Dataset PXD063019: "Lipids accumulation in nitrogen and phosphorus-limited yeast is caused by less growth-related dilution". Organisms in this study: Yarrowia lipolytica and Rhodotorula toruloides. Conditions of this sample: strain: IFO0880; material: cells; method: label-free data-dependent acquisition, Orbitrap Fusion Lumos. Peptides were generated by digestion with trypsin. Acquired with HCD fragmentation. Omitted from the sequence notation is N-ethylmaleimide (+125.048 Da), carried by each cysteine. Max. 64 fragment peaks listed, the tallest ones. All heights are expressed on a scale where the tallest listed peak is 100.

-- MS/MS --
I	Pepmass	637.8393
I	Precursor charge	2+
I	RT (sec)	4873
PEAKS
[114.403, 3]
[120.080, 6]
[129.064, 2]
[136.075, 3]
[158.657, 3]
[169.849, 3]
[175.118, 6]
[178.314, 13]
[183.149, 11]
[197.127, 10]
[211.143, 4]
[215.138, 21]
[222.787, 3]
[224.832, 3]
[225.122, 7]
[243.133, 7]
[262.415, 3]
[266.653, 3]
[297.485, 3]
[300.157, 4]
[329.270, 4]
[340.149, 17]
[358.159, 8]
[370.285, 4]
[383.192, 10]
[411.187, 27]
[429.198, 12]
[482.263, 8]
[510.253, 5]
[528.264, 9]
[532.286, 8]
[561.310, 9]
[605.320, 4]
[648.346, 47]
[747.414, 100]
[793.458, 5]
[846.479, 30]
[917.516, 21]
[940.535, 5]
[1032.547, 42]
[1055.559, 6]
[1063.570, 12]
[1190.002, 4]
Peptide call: ELDAVVSSWLR
Confidence in the match: 0.99
Modified residues: none; Molecular formula: C57H91N15O18; Mass error: -2.0 ppm; Backbone bonds with an ion: 7 of 10; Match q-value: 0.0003; Stretches of unproven order: E1-L2, S8-L10
Peak annotations: {"y1": 175.118, "y4": 561.310, "y5": 648.346, "y6": 747.414, "y7": 846.479, "y8": 917.516, "y9": 1032.547, "b2": 243.133, "b3": 358.159, "b4": 429.198, "b5": 528.264, "b2-18": 225.122, "b3-18": 340.149, "b4-18": 411.187, "b5-18": 510.253, "a2": 215.138, "int(LDA)": 300.157}